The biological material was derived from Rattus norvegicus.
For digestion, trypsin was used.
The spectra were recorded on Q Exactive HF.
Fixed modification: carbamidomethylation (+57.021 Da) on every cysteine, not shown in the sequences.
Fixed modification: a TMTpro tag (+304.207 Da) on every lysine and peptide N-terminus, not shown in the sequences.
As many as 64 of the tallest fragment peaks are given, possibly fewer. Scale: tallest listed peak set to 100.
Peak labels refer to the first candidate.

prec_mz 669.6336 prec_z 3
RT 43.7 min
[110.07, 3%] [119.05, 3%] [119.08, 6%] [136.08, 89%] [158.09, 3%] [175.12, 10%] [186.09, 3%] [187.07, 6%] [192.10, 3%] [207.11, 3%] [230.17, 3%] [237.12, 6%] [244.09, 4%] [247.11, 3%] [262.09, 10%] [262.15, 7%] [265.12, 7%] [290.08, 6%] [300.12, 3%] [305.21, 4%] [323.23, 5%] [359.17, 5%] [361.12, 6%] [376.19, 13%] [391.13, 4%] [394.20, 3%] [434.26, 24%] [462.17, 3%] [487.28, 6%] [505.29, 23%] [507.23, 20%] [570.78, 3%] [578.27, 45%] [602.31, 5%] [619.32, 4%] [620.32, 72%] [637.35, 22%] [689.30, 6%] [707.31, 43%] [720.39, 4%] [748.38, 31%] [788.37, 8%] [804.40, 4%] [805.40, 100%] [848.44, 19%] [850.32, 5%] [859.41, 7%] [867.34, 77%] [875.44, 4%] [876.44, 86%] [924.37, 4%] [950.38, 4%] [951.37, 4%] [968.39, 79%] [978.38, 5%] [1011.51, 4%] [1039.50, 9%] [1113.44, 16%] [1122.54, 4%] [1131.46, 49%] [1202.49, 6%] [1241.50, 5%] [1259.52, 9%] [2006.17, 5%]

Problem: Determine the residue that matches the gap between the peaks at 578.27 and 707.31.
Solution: Taking the difference yields 129.04, in agreement with glutamate (E), residue mass 129.04.

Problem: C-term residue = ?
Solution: That is arginine (R).

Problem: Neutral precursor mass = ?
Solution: 2005.879 Da. Working: subtract the proton mass 1.00728 from the m/z, then multiply by 3.

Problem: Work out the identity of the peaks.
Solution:
  136.08 Y immonium
  158.09 y(1)-17
  175.12 y(1)
  186.09 internal-QG
  187.07 internal-AD
  237.12 internal-YT-28
  244.09 internal-DQ
  247.11 internal-YT-18
  262.09 internal-TC
  262.15 y(2)
  265.12 internal-YT
  290.08 internal-CE
  305.21 whole tag
  359.17 y(3)-17
  361.12 internal-CEA
  376.19 y(3)
  391.13 internal-TCE
  434.26 b(1)
  462.17 internal-TCEA
  487.28 b(2)-18
  505.29 b(2)
  507.23 y(4)
  578.27 y(5)
  602.31 b(3)-18
  620.32 b(3)
  689.30 y(6)-18
  707.31 y(6)
  720.39 a(4)
  748.38 b(4)
  788.37 b(5)-17
  805.40 b(5)
  848.44 a(6)
  850.32 y(7)-17
  859.41 b(6)-17
  867.34 y(7)
  876.44 b(6)
  950.38 y(8)-18
  951.37 y(8)-17
  968.39 y(8)
  1011.51 a(7)
  1039.50 b(7)
  1113.44 y(9)-18
  1122.54 b(8)-18
  1131.46 y(9)
  1202.49 y(10)
  1241.50 y(11)-18
  1259.52 y(11)

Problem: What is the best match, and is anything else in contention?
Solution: EADQGAYTCEAMNSR
Match confidence: 99%
Alternative assignments: nothing close

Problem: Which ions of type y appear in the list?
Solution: y1, y2, y3, y4, y5, y6, y7, y8, y9, y10 and y11.